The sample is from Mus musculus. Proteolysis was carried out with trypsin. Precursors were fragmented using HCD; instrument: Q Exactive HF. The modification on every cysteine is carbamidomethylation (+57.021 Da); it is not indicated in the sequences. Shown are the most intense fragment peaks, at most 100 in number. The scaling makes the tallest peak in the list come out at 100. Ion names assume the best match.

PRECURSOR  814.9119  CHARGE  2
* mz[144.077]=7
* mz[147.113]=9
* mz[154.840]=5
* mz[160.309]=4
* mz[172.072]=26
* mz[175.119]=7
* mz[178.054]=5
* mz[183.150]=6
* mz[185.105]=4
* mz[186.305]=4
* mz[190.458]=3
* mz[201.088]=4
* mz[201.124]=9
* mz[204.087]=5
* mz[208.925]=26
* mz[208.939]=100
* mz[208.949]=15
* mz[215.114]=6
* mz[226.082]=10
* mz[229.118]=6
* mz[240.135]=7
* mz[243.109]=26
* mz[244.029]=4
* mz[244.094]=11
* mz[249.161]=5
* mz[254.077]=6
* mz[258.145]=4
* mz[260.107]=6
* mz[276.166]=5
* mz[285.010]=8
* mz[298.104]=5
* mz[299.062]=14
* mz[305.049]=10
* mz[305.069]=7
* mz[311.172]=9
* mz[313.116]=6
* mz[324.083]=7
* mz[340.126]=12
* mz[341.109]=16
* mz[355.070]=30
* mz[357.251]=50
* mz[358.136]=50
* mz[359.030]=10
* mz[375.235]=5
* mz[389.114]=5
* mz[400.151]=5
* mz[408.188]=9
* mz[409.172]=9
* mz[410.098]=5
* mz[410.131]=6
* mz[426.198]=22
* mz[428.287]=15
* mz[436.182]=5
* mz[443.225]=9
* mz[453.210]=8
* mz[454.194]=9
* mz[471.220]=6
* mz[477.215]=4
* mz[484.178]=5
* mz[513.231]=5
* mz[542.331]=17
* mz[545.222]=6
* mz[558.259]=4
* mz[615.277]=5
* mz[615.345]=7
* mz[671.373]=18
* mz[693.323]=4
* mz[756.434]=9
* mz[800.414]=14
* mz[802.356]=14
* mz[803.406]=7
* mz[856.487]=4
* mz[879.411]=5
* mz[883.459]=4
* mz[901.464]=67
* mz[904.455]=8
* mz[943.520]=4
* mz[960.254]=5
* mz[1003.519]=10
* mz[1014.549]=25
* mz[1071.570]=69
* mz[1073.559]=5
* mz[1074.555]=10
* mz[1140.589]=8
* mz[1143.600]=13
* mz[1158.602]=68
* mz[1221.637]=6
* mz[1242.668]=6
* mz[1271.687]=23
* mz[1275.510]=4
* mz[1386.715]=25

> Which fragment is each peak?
[(147.113, "y1 +K"), (357.251, "y3 +PL"), (428.287, "y4 +A"), (542.331, "y5 +N"), (671.373, "y6 +E"), (800.414, "y7 +E"), (901.464, "y8 +T"), (1014.549, "y9 +I"), (1071.570, "y10 +G"), (1158.602, "y11 +S"), (1271.687, "y12 +L"), (1386.715, "y13 +D"), (172.072, "b2 +NG"), (243.109, "b3 +A"), (358.136, "b4 +D"), (471.220, "b5 +L"), (615.277, "b7 +SG"), (883.459, "y8-H2O"), (1140.589, "y11-H2O"), (226.082, "b3-NH3"), (340.126, "b4-H2O"), (341.109, "b4-NH3"), (453.210, "b5-H2O"), (454.194, "b5-NH3"), (144.077, "a2"), (215.114, "a3"), (443.225, "a5"), (201.124, "internal LS"), (229.118, "internal DL"), (240.135, "internal LSG-H2O"), (244.094, "internal EN"), (258.145, "internal LSG")]

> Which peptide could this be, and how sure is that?
NGADLSGITEENAPLK 99%

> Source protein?
Alpha-1-antitrypsin 1-1 (Serpina1a, P07758), residues 332 to 347 (other genes whose proteins hold it: 3).

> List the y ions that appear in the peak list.
y1, y3, y4, y5, y6, y7, y8, y9, y10, y11, y12 and y13.

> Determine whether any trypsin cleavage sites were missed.
None were missed.

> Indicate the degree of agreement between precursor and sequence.
Calculated m/z: 814.9099; error: +2.4 ppm.